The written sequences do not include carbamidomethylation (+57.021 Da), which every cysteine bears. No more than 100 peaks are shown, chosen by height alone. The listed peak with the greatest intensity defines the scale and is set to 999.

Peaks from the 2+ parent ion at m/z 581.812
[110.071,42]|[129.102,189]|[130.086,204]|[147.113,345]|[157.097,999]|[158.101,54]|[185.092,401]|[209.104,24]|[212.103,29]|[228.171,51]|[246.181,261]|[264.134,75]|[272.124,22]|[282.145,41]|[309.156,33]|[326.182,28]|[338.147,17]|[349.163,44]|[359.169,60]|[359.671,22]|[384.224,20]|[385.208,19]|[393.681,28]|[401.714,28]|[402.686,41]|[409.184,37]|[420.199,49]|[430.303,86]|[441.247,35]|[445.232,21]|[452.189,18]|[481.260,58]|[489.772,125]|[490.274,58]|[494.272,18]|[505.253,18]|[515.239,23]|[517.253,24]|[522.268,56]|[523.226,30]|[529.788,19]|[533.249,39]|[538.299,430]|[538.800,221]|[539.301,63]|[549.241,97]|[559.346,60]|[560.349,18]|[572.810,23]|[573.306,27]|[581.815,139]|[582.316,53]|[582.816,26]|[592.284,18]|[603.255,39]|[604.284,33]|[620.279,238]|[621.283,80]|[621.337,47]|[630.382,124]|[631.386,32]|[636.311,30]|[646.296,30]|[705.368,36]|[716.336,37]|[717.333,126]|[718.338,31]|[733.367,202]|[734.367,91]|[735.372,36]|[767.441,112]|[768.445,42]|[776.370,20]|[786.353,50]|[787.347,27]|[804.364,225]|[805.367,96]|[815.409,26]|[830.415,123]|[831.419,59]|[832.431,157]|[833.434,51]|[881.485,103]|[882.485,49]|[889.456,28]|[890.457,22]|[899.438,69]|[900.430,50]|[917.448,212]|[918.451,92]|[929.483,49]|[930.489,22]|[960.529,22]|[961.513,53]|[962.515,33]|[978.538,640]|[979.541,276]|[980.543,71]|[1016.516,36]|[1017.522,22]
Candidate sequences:
- SPPNHAEAIVK (prob. 99%)
Mods: none | Molecular formula: C51H83N15O16 | Bonds covered: 10 of 10 | Measured neutral mass: 1161.609 Da
Annotation: 110.071 [H immonium]; 129.102 [y1-18]; 130.086 [y1-17]; 147.113 [y1]; 157.097 [a2]; 158.101 [a2 isotope]; 185.092 [b2]; 209.104 [int HA]; 212.103 [int PN]; 228.171 [y2-18]; 246.181 [y2]; 264.134 [b3-18]; 272.124 [int AEA]; 282.145 [b3]; 309.156 [int PPN]; 338.147 [int HAE]; 349.163 [int PNH]; 384.224 [y7^2+]; 385.208 [int AEAI]; 393.681 [b8-18^2+]; 402.686 [b8^2+]; 409.184 [int HAEA]; 420.199 [int PNHA]; 430.303 [y4]; 441.247 [y8^2+]; 452.189 [int NHAE]; 481.260 [y9-17^2+]; 489.772 [y9^2+]; 490.274 [y9^2+ isotope]; 505.253 [a5]; 515.239 [b5-18]; 517.253 [int PPNHA]; 529.788 [y10-17^2+]; 533.249 [b5]; 538.299 [y10^2+]; 538.800 [y10^2+ isotope]; 539.301 [y10^2+ 2nd isotope]; 549.241 [int PNHAE]; 559.346 [y5]; 560.349 [y5 isotope]; 572.810 [p-18^2+]; 573.306 [p-17^2+]; 581.815 [p^2+]; 582.316 [p^2+ isotope]; 582.816 [p^2+ 2nd isotope]; 604.284 [b6]; 620.279 [int PNHAEA]; 621.283 [int PNHAEA isotope]; 630.382 [y6]; 631.386 [y6 isotope]; 646.296 [int PPNHAE]; 767.441 [y7]; 768.445 [y7 isotope]; 776.370 [a8]; 786.353 [b8-18]; 804.364 [b8]; 805.367 [b8 isotope]; 881.485 [y8]; 882.485 [y8 isotope]; 889.456 [a9]; 890.457 [a9 isotope]; 899.438 [b9-18]; 900.430 [b9-17]; 917.448 [b9]; 918.451 [b9 isotope]; 960.529 [y9-18]; 961.513 [y9-17]; 962.515 [y9-17 isotope]; 978.538 [y9]; 979.541 [y9 isotope]; 980.543 [y9 2nd isotope]; 1016.516 [b10]; 1017.522 [b10 isotope]

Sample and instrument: Digest: trypsin. Mass spectrometer used: Q Exactive.